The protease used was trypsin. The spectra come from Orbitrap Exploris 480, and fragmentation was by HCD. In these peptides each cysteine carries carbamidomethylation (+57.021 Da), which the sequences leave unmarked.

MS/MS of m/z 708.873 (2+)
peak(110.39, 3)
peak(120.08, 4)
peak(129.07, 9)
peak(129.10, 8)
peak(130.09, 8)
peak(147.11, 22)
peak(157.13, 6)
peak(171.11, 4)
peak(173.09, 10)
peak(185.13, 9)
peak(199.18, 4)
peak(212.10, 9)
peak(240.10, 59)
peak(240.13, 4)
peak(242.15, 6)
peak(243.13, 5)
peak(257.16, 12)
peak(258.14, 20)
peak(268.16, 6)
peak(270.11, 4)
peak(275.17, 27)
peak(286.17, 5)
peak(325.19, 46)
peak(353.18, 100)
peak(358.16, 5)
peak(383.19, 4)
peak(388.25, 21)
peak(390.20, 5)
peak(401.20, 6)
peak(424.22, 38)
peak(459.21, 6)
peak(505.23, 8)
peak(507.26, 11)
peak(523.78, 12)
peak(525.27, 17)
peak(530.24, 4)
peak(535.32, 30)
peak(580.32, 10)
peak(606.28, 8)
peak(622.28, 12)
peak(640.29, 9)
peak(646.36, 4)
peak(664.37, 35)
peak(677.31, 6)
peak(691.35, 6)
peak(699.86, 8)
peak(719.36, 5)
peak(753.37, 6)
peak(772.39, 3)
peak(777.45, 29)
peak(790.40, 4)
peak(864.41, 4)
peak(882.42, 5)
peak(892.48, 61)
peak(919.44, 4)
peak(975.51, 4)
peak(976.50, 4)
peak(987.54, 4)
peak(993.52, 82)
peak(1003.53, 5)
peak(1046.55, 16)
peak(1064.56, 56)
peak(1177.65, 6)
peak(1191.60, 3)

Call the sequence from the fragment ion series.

From precursor m/z 708.873 and charge 2+, the neutral mass comes to 1415.731 Da.

y ions, from the C-terminus, starting at water plus a proton (19.018):
y1 147.11: +128.09 = K
y2 275.17: +128.06 = Q
y3 388.25: +113.08 = L/I
y4 535.32: +147.07 = F
y5 664.37: +129.05 = E
y6 777.45: +113.08 = L/I
y7 892.48: +115.03 = D
y8 993.52: +101.04 = T
y9 1064.56: +71.04 = A
y10 1177.65: +113.09 = L/I
From the last y ion up to MH+: 239.09 = residues not identified by this step

Start at 1.007 (a proton) and follow the b series from the N-terminus:
b 240.10: +239.09 = residues not identified by this step
b 353.18: +113.08 = L/I
b 424.22: +71.04 = A
b 525.27: +101.05 = T
b 640.29: +115.02 = D
b 753.37: +113.08 = L/I
b 882.42: +129.05 = E

Reading, N- to C-terminus: [239.09]LATDLEFLQK (unresolved stretches are given as masses). L is written for L/I.

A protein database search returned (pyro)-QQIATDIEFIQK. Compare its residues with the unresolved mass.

(pyro)-QQ weighs 239.091, for the gap of 239.09.
Whole peptide: calculated 1415.730 Da, measured 1415.731.

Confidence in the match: 99%
Fragment assignments:
| m/z | ion |
|---|---|
| 120.08 | Imm-F |
| 129.10 | y1-H2O |
| 130.09 | y1-NH3 |
| 147.11 | y1 |
| 157.13 | internal-IA-CO |
| 173.09 | internal-AT |
| 185.13 | internal-IA |
| 212.10 | a2 |
| 240.10 | b2 |
| 242.15 | internal-QI |
| 243.13 | internal-IE |
| 257.16 | y2-H2O |
| 258.14 | y2-NH3 |
| 268.16 | internal-IAT-H2O |
| 275.17 | y2 |
| 286.17 | internal-IAT |
| 325.19 | a3 |
| 353.18 | b3 |
| 358.16 | internal-DIE |
| 388.25 | y3 |
| 390.20 | internal-IEF |
| 401.20 | internal-IATD |
| 424.22 | b4 |
| 459.21 | internal-TDIE |
| 505.23 | internal-DIEF |
| 507.26 | b5-H2O |
| 523.78 | y9-H2O++ |
| 525.27 | b5 |
| 535.32 | y4 |
| 580.32 | y10-H2O++ |
| 622.28 | b6-H2O |
| 640.29 | b6 |
| 646.36 | y5-H2O |
| 664.37 | y5 |
| 699.86 | precursor-H2O++ |
| 753.37 | b7 |
| 777.45 | y6 |
| 864.41 | b8-H2O |
| 882.42 | b8 |
| 892.48 | y7 |
| 975.51 | y8-H2O |
| 976.50 | y8-NH3 |
| 993.52 | y8 |
| 1046.55 | y9-H2O |
| 1064.56 | y9 |
| 1177.65 | y10 |